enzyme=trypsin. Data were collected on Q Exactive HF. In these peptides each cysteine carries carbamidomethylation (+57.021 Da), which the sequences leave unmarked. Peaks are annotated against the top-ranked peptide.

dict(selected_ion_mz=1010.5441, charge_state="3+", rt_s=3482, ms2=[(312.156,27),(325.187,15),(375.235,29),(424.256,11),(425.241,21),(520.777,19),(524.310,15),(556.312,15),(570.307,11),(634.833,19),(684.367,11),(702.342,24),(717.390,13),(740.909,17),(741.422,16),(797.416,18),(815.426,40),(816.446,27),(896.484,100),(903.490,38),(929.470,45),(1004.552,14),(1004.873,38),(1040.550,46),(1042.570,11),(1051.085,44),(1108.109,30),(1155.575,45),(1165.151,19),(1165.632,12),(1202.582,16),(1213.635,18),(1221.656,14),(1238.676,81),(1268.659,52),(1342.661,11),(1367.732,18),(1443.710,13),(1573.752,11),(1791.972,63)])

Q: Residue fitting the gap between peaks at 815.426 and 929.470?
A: Gap 114.044: asparagine (N), residue mass 114.043.

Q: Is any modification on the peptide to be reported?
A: No, none.

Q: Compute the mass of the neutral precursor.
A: That works out to 3028.610 Da: (m/z − 1.00728) × 3.

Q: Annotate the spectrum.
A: 375.235 -> y3; 717.390 -> y6; 903.490 -> y8; 1040.550 -> y9; 520.777 -> y9^2+; 1155.575 -> y10; 1268.659 -> y11; 634.833 -> y11^2+; 1367.732 -> y12; 684.367 -> y12^2+; 740.909 -> y13^2+; 1791.972 -> y16; 896.484 -> y16^2+; 1051.085 -> y19^2+; 1108.109 -> y20^2+; 702.342 -> b7; 815.426 -> b8; 929.470 -> b9; 570.307 -> b11^2+; 1238.676 -> b12; 1042.570 -> y19-17^2+; 797.416 -> b8-18; 1221.656 -> b12-17; 1004.552 -> precursor-18^3+; 1004.873 -> precursor-17^3+; 312.156 -> int. PVD; 325.187 -> int. INP; 424.256 -> int. NPLV; 425.241 -> int. PVDL; 524.310 -> int. PVDLV

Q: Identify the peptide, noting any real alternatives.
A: LGSDSNKINPLVPVDLVIDHSVQVDVTR (confidence 0.99)

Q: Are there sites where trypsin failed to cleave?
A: Yes; the enzyme missed 1, after K7.

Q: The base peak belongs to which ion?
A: The ion at m/z 896.484 is y16^2+, corresponding to the last 16 residues (PVDLVIDHSVQVDVTR), charge 2+.

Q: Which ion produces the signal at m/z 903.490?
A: At m/z 903.490: y8, corresponding to the last 8 residues (SVQVDVTR), charge 1+.

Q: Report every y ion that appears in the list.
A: y3, y6, y8, y9, y10, y11, y12, y13, y16, y19 and y20.